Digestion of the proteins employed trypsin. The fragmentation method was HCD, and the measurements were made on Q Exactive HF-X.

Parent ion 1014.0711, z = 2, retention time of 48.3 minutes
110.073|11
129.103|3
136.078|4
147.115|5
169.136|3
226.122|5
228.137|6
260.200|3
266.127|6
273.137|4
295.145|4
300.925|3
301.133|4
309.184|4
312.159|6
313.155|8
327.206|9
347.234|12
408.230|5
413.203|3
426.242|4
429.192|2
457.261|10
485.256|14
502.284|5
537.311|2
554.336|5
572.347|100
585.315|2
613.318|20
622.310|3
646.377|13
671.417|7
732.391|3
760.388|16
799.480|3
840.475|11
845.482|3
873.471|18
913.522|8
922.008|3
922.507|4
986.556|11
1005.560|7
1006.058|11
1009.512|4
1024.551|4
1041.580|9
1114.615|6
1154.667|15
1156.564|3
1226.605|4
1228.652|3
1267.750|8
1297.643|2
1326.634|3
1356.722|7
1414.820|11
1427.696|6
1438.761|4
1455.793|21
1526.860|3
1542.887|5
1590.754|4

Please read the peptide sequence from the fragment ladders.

Precursor (2+) at m/z 1014.0711: neutral mass 2026.128 Da.

y series read C-terminus first; origin at water plus a proton (19.018):
y1 147.115: +128.097 = K
y2 260.200: +113.085 = L/I
y3 347.234: +87.034 = S
y5 572.347: +225.113 = perhaps P + Q (order unknown)
y6 671.417: +99.070 = V
y7 799.480: +128.063 = Q
y8 913.522: +114.042 = N
y9 1041.580: +128.058 = Q
y10 1154.667: +113.087 = L/I
y11 1267.750: +113.083 = L/I
y12 1414.820: +147.070 = F
y13 1542.887: +128.067 = Q
The last y ion falls 484.25 short of MH+, which corresponds to an unread stretch

Reading the b ions from the N-terminus, with a proton (1.007) as the start:
b 485.256: +484.249 = an unread stretch
b 613.318: +128.062 = Q
b 760.388: +147.070 = F
b 873.471: +113.083 = L/I
b 986.556: +113.085 = L/I
b 1114.615: +128.059 = Q
b 1228.652: +114.037 = N
b 1356.722: +128.070 = Q
b 1455.793: +99.071 = V

Partial sequence: <gap 484.249>QFLLQNQV<gap 225.113>SLK. Any L could be I.

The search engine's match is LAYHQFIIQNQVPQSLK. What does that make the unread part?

484.249 = LAYH (calculated 484.243)
225.113 = PQ (calculated 225.111)
Total: 2026.100 Da calculated, 2026.128 Da from the precursor.

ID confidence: firm, 99%
Fragment ions: [(110.07, "imm. H"), (129.10, "y1-H2O"), (136.08, "imm. Y"), (147.12, "y1"), (226.12, "PQ internal"), (228.14, "QV internal"), (260.20, "y2"), (266.13, "HQ internal"), (273.14, "YH-CO internal"), (295.15, "PQS-H2O internal"), (301.13, "YH internal"), (313.16, "PQS internal"), (347.23, "y3"), (426.24, "PQSL internal"), (429.19, "YHQ internal"), (457.26, "y8^2"), (485.26, "b4"), (554.34, "y5-H2O"), (572.35, "y5"), (613.32, "b5"), (671.42, "y6"), (732.39, "a6"), (760.39, "b6"), (799.48, "y7"), (840.48, "y14^2"), (845.48, "a7"), (873.47, "b7"), (913.52, "y8"), (922.01, "y15^2"), (922.51, "y15^2+i"), (986.56, "b8"), (1005.56, "precursor-NH3^2"), (1006.06, "precursor-NH3^2+i"), (1024.55, "y9-NH3"), (1041.58, "y9"), (1114.62, "b9"), (1154.67, "y10"), (1228.65, "b10"), (1267.75, "y11"), (1356.72, "b11"), (1414.82, "y12"), (1438.76, "b12-NH3"), (1455.79, "b12"), (1542.89, "y13")]